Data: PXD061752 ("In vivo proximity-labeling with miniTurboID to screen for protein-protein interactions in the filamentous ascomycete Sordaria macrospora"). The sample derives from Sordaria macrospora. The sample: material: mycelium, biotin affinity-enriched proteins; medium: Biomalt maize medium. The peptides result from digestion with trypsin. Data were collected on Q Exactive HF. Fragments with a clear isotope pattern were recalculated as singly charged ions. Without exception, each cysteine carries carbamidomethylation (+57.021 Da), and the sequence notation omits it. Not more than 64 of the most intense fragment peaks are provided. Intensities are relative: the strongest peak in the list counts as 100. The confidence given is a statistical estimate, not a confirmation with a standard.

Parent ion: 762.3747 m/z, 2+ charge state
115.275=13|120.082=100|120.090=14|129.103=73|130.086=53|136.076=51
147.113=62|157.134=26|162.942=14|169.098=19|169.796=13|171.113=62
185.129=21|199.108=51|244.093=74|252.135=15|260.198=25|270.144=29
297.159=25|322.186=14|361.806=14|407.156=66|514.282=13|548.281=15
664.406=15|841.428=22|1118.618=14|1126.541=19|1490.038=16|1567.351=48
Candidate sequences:
- TPAQSEDMSLGFLK: very likely
PTMs: none; Calculated monoisotopic mass: 1522.7337 Da; Mass error: +0.7 ppm; Share of listed intensity explained: 55%; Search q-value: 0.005; Protein match: DNA/RNA-binding domain-containing protein (SMACR_01298, A0A8S9A095); Protein's organism: Sordaria macrospora; Neutral mass: 1522.735 Da
Fragment annotation:
120.08 F immonium
129.10 y1-H2O
130.09 y1-NH3
147.11 y1
169.10 int(PA)
171.11 a2
199.11 b2
252.14 b3-H2O
260.20 y2
270.14 b3
297.16 int(PAQ)
664.41 y6
1126.54 y10